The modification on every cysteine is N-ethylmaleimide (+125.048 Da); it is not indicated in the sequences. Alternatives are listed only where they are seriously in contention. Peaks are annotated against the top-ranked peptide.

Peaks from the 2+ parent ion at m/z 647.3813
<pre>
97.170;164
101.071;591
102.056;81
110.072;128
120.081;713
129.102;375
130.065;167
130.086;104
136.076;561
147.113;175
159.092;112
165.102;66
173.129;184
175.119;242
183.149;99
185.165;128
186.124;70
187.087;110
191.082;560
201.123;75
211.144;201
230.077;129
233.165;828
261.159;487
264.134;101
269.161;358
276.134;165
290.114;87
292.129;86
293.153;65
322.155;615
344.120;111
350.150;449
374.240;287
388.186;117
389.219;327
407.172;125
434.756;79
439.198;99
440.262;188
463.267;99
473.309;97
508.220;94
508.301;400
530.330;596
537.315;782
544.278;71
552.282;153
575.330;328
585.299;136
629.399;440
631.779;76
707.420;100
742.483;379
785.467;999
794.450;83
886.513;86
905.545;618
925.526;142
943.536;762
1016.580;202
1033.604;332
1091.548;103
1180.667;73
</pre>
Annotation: Q immonium = 101.07; F immonium = 120.08; y1-H2O = 129.10; y1-NH3 = 130.09; Y immonium = 136.08; y1 = 147.11; a2 = 233.17; b2 = 261.16; y3 = 374.24; b3 = 389.22; internal-FQY = 439.20; y4 = 473.31; y5 = 530.33; b4 = 552.28; y6 = 629.40; y7 = 742.48; y8 = 905.55; b9-NH3 = 1016.58; b9 = 1033.60; y10 = 1180.67
Rank 1: LFQYIVGVLNK
Confidence: 99%
Could also be: none
PTMs: none
Precursor mass error: -0.9 ppm
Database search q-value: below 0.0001
Stretches of unproven order: none

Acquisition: The sample under study is from Drosophila melanogaster. Sample conditions: strain: S2R+; material: cells; genotype: control knockdown (lacZ dsRNA). The protein sample was treated with trypsin for digestion. MS2 spectra: HCD, acquired on Q Exactive Plus.